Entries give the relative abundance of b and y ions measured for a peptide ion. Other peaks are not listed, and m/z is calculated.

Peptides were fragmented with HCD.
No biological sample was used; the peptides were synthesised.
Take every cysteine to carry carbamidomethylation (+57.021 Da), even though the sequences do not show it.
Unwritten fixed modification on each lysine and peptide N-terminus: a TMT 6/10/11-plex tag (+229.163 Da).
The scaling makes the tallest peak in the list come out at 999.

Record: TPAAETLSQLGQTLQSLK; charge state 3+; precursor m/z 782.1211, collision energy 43
331.218 390 b1
376.276 999 y1
489.360 430 y2
499.308 370 b3
570.345 490 b4
576.392 799 y3
699.387 779 b5
704.450 440 y4
800.435 699 b6
817.534 240 y5
913.519 250 b7
918.582 190 y6
1000.551 170 b8
1103.662 160 y8
1128.610 180 b9
1241.694 60 b10
1298.715 80 b11

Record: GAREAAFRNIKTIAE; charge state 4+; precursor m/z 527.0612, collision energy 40
120.081 250 F immonium
148.060 999 y1
219.098 980 y2
257.669 826 b3++
287.192 135 b1
322.190 346 b4++
332.182 38 y3
357.708 154 b5++
358.229 384 b2
363.544 365 b8+++
393.227 384 b6++
401.558 250 b9+++
466.761 480 b7++
544.812 96 b8++
583.339 96 y13+++
587.361 423 y8++
592.021 250 b12+++
601.833 77 b9++
607.018 288 y14+++
629.716 115 b13+++
653.395 77 b14+++
658.375 288 b10++
660.896 154 y9++
696.414 269 y10++
714.410 77 b5
731.933 442 y11++
790.487 154 y5
796.454 346 y12++
1017.614 58 y7

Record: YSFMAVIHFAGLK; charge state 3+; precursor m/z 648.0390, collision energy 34
376.276 270 y1
382.747 10 y5++
393.234 30 b1
451.276 559 y6++
480.266 20 b2
489.360 110 y2
507.819 80 y7++
546.381 609 y3
557.353 20 y8++
589.815 779 b8++
617.418 999 y4
627.334 60 b3
663.349 310 b9++
698.868 180 b10++
727.379 80 b11++
758.374 100 b4
764.487 709 y5
775.442 10 y12++
783.921 20 b12++
829.412 350 b5
901.546 180 y6
928.480 460 b6
1014.630 30 y7
1041.564 420 b7

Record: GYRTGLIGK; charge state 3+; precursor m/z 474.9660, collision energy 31
273.694 80 y3++
287.192 20 b1
303.682 190 b3++
354.206 40 b4++
376.276 160 y1
382.716 60 b5++
433.297 999 y2
439.258 90 b6++
450.255 50 b2
487.321 10 y7++
495.800 70 b7++
524.311 40 b8++
546.381 470 y3
568.853 30 y8++
659.465 60 y4
716.487 100 y5
817.534 90 y6
877.509 30 b6
990.593 10 b7

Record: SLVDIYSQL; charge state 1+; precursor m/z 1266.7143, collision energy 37
317.202 250 b1
430.286 290 b2
529.355 130 b3
644.382 999 b4
757.466 120 b5
920.529 50 b6
1007.561 10 b7

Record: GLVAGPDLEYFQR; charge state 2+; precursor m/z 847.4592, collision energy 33
175.119 370 y1
287.192 350 b1
303.178 60 y2
400.276 779 b2
450.246 60 y3
499.344 889 b3
570.381 679 b4
613.309 410 y4
627.403 400 b5
742.352 60 y5
839.482 849 b7
855.436 999 y6
952.567 120 b8
970.463 30 y7
1067.516 220 y8
1081.609 450 b9
1124.537 450 y9
1195.574 599 y10
1244.672 180 b10
1294.643 290 y11
1391.741 80 b11
1407.727 90 y12
1519.799 100 b12